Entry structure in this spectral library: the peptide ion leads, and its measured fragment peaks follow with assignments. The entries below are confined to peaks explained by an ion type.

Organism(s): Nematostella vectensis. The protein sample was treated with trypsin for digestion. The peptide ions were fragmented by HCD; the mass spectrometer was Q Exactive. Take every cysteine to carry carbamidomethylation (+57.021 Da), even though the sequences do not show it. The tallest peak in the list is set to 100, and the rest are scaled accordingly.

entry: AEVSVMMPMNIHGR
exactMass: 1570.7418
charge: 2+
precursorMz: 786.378
peak_list:
  110.0716: 32  # immonium H
  159.1131: 4  # internal VS-CO
  169.0968: 4  # internal VS-H2O
  173.0921: 13  # a2
  175.1190: 6  # y1
  187.1079: 10  # internal VS
  201.0868: 50  # b2
  232.1406: 10  # y2
  300.1577: 14  # b3
  318.1473: 8  # internal SVM
  369.1723: 35  # b4-H2O
  387.1873: 13  # b4
  412.7126: 8  # y7^2
  468.2430: 12  # b5-H2O
  599.2859: 5  # b6-H2O
  617.2985: 5  # b6
  807.3932: 5  # y7-NH3
  824.4185: 100  # y7
  955.4571: 43  # y8
  1086.5000: 60  # y9
  1185.5674: 13  # y10
  1272.5996: 18  # y11
Est. probability: 99%

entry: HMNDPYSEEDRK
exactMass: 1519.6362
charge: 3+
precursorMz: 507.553
peak_list:
  110.0716: 46  # immonium H
  129.1024: 26  # y1-H2O
  130.0865: 5  # y1-NH3
  136.0758: 100  # immonium Y
  147.1126: 7  # y1
  152.1106: 3  # y2^2
  241.1118: 2  # a2
  269.1065: 15  # b2
  298.1187: 8  # b5^2
  303.2144: 14  # y2
  329.6622: 5  # y5-H2O^2
  365.1386: 6  # b3-H2O
  382.1835: 10  # y6^2
  383.1505: 7  # b3
  418.2407: 11  # y3
  480.1656: 8  # b4-H2O
  498.1766: 86  # b4
  501.5477: 2  # p-H2O^3
  503.2365: 5  # y8-H2O^2
  512.2405: 14  # y8^2
  547.2834: 20  # y4
  578.2004: 5  # b5-NH3
  595.2283: 31  # b5
  658.3197: 4  # y5-H2O
  676.3249: 19  # y5
  745.3454: 3  # y6-H2O
  746.3336: 3  # y6-NH3
  758.2899: 8  # b6
  763.3578: 60  # y6
  926.4208: 8  # y7
  1023.4761: 3  # y8
Est. probability: 99%

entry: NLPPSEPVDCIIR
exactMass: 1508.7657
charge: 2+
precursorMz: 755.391
peak_list:
  133.0432: 4  # immonium C(cam)
  169.1338: 4  # internal PV-CO
  175.1189: 9  # y1
  195.1132: 2  # internal PP
  197.1285: 4  # internal PV
  200.1393: 16  # a2
  228.1340: 6  # b2
  325.1860: 4  # b3
  411.1877: 4  # internal PPSE
  436.7352: 2  # y7^2
  561.3157: 5  # y4
  593.2984: 6  # y10^2
  641.8262: 100  # y11^2
  872.4613: 10  # y7
  1088.5294: 4  # y9
  1185.5795: 7  # y10
  1282.6444: 6  # y11
Est. probability: 99%

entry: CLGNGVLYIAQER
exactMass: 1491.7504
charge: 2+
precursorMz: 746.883
peak_list:
  133.0430: 14  # a1
  136.0756: 7  # immonium Y
  175.1195: 17  # y1
  200.1027: 3  # internal AQ
  246.1270: 100  # a2
  274.1218: 28  # b2
  304.1609: 4  # y2
  331.1431: 20  # b3
  428.1607: 3  # b4-NH3
  432.2175: 7  # y3
  445.1844: 4  # b4
  485.1805: 12  # b5-NH3
  502.2083: 4  # b5
  503.2568: 27  # y4
  584.2477: 9  # b6-NH3
  616.3405: 22  # y5
  737.8719: 4  # p-H2O^2
  738.3734: 6  # p-NH3^2
  779.4043: 39  # y6
  892.4873: 55  # y7
  991.5526: 10  # y8
  1048.5767: 22  # y9
  1145.5945: 3  # y10-NH3
  1162.6204: 10  # y10
  1202.6138: 12  # y11-NH3
  1219.6426: 46  # y11
Est. probability: 99%

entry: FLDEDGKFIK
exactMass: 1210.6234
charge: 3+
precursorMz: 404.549
peak_list:
  84.0449: 3  # immonium E-H2O
  84.0813: 18  # immonium K-NH3
  86.0970: 58  # immonium L/I
  88.0399: 4  # immonium D
  102.0552: 4  # immonium E
  120.0810: 100  # immonium F
  129.1024: 25  # y1-H2O
  130.0863: 11  # y1-NH3
  147.1128: 16  # y1
  186.1235: 2  # internal GK
  201.1234: 6  # internal LD-CO
  217.0814: 12  # internal DE-CO
  229.1183: 6  # internal LD
  233.1649: 16  # a2
  245.0763: 6  # internal DE
  261.1591: 3  # b2
  296.6937: 3  # y5^2
  407.2667: 2  # y3
  409.7234: 5  # y7-H2O^2
  418.7284: 2  # y7^2
  448.2154: 7  # internal DGKF
  476.2431: 8  # y8^2
  532.7861: 4  # y9^2
  592.3845: 3  # y5
  707.4082: 6  # y6
  836.4512: 3  # y7
  951.4833: 3  # y8
Est. probability: 98%